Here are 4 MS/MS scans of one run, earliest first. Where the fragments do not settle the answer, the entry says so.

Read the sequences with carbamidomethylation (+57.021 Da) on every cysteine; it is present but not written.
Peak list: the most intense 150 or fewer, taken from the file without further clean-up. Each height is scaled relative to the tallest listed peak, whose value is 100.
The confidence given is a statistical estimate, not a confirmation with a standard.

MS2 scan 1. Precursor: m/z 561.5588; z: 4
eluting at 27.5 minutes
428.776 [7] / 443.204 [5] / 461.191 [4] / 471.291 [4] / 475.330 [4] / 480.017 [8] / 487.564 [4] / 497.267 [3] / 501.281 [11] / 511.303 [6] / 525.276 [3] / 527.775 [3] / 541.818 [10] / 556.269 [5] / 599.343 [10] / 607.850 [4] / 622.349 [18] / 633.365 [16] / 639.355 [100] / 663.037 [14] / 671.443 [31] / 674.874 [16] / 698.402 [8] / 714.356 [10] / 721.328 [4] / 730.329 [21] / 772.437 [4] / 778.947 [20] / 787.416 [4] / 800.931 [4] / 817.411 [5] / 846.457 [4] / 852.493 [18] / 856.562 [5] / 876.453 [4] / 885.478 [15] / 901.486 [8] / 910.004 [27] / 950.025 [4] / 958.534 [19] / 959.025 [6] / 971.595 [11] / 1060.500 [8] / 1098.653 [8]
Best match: GQAAPDFTLKDQN(deam)GKPVSLKK, 98%
Calculated mass: 2242.1957 Da
Interpreted peaks: {"475.330": "y4", "671.443": "y6", "856.562": "y8", "971.595": "y9", "607.850": "y11^2", "778.947": "y14^2", "852.493": "y15^2", "910.004": "y16^2", "958.534": "y17^2", "639.355": "y17^3", "663.037": "y18^3", "541.818": "y10-17^2", "599.343": "y11-17^2", "901.486": "y16-17^2", "950.025": "y17-17^2", "876.453": "b17-17^2"}

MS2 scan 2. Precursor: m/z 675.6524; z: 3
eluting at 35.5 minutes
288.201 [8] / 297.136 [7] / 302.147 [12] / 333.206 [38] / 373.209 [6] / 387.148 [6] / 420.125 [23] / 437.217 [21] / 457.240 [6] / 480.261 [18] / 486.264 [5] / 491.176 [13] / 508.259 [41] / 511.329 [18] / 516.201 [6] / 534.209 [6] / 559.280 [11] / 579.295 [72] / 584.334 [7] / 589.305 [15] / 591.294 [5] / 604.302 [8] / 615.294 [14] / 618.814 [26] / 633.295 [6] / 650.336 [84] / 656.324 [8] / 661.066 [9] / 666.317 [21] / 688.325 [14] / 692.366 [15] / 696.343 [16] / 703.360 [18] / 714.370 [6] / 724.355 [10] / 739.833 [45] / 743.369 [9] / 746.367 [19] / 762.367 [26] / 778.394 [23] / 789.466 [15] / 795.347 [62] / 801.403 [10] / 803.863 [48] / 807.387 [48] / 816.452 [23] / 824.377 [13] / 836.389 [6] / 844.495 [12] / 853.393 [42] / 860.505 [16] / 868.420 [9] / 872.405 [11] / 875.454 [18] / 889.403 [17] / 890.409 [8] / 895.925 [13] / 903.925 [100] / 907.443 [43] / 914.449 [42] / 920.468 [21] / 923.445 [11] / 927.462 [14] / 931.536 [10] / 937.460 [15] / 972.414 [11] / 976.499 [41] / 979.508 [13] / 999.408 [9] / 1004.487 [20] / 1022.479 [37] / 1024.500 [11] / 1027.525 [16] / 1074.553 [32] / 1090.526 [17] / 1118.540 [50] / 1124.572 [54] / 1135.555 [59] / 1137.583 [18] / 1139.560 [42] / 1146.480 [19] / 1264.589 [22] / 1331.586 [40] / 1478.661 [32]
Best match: DTSTEVKELDEQAAAVM(diox)R, 85%
Calculated mass: 2023.9368 Da
Interpreted peaks: {"437.217": "y3", "508.259": "y4", "579.295": "y5", "650.336": "y6", "778.394": "y7", "907.443": "y8", "1022.479": "y9", "1135.555": "y10", "1264.589": "y11", "746.367": "y13^2", "534.209": "b5", "1118.540": "b10", "688.325": "b12^2", "633.295": "y6-17", "559.280": "y10-18^2", "895.925": "y16-18^2", "387.148": "b4-18", "516.201": "b5-18", "743.369": "b7-18", "872.405": "b8-18", "615.294": "b11-18^2"}

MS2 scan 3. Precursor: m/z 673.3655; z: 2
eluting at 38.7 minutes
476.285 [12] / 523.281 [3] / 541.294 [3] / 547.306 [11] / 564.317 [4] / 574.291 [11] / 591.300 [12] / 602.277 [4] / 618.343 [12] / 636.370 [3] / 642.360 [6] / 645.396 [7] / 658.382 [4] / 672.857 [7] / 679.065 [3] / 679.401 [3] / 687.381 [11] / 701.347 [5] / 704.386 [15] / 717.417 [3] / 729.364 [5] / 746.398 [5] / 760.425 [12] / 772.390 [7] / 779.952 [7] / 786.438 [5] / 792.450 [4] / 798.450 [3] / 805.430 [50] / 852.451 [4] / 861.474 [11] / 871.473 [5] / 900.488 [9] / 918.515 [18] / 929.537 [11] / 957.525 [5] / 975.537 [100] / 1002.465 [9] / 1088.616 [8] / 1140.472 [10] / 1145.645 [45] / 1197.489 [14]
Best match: AEGLGLTLS(fo)SLEK, 60% / AEGLGLTLSS(fo)LEK, 30%
Same sequence; the site is what is uncertain.
Source protein: Transmembrane protein, putative (DUF1118) (RIQ2, Q94F10); Location: 102-114
Interpreted peaks under the best match: {"591.300": "y5", "704.386": "y6", "805.430": "y7", "918.515": "y8", "975.537": "y9", "1088.616": "y10", "1145.645": "y11", "541.294": "b6", "957.525": "y9-18", "564.317": "y11-18^2", "852.451": "b9-18"}

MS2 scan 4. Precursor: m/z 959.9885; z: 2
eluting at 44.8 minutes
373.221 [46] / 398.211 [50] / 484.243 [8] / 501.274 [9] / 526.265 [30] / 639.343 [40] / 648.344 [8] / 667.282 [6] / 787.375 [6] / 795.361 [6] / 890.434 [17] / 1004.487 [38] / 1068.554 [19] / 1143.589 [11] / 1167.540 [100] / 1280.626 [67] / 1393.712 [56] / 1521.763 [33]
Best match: (fo)-NGVVQLIYNNQFQPEK, 85%
Calculated mass: 1917.9585 Da
Interpreted peaks: {"501.274": "y4", "648.344": "y5", "890.434": "y7", "1004.487": "y8", "1167.540": "y9", "1280.626": "y10", "1393.712": "y11", "1521.763": "y12", "398.211": "b4", "526.265": "b5", "639.343": "b6", "1143.589": "b10", "484.243": "y4-17"}

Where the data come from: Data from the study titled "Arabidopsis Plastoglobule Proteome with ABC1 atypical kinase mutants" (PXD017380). Sample: Arabidopsis thaliana. The sample: strain: Col-0; time: 2.5 weeks growth; medium: soil, 16 hour photoperiod. Peptides were produced with trypsin as the protease. The instrument in this experiment was Q Exactive.